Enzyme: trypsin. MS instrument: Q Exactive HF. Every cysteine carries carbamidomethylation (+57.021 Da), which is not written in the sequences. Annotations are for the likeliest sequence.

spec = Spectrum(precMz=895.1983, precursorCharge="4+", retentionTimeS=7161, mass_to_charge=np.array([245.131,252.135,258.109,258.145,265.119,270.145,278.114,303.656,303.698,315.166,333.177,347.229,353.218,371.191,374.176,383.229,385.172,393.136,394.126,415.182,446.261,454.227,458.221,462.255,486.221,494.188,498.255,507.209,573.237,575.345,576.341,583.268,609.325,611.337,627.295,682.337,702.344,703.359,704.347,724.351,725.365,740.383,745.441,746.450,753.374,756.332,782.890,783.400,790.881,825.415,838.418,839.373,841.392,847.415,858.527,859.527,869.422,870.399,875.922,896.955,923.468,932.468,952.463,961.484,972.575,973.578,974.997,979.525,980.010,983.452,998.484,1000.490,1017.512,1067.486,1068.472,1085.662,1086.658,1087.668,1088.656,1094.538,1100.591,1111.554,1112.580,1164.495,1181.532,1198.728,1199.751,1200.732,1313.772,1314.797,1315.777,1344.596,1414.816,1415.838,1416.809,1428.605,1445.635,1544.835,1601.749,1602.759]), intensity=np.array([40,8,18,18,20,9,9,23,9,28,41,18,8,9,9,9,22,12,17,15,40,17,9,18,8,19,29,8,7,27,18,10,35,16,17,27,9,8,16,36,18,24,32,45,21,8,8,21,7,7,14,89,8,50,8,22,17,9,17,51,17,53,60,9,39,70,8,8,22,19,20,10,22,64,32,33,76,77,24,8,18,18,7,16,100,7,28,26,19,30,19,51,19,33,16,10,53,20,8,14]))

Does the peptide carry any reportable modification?
No, nothing to report.

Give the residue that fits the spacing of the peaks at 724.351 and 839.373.
Here the gap is 115.022, a match for aspartate (D) with its residue mass of 115.027.

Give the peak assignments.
{"y3": 333.177, "y4": 446.261, "y5": 609.325, "y6": 724.351, "y7": 839.373, "y8": 952.463, "y9": 1067.486, "y10": 1181.532, "y11": 1344.596, "y12": 1445.635, "y14": 1601.749, "b4": 383.229, "b5": 498.255, "b6": 611.337, "b7": 740.383, "b8": 869.422, "b9": 983.452, "b10": 1111.554, "b15(2+)": 782.890, "b16(2+)": 847.415, "b17(2+)": 896.955, "b18(2+)": 932.468, "b20(2+)": 1017.512, "y3-H2O": 315.166, "y10-NH3": 1164.495, "y12-NH3": 1428.605, "y18-H2O(2+)": 998.484, "b10-NH3": 1094.538, "b16-H2O(2+)": 838.418, "b18-H2O(2+)": 923.468, "b19-H2O(2+)": 980.010, "int(PTA-H2O)": 252.135, "int(GVT)": 258.145, "int(TY)": 265.119, "int(PTA)": 270.145, "int(YN)": 278.114, "int(PTAD)": 385.172, "int(DDY)": 394.126, "int(ADEV)": 415.182, "int(PGIAD)": 454.227, "int(LEEN)": 486.221, "int(TYND)": 494.188, "int(IDDY)": 507.209, "int(PGIADE)": 583.268, "int(PTADLE)": 627.295, "y14+i": 1602.759}

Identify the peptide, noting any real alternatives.
IPTADLEENKPGIADEVALGVTYNDIDDYLEGK
Match probability: 90%
Alternatives: none

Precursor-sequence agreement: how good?
Since the calculated m/z is 895.1913, the error works out to +7.9 ppm.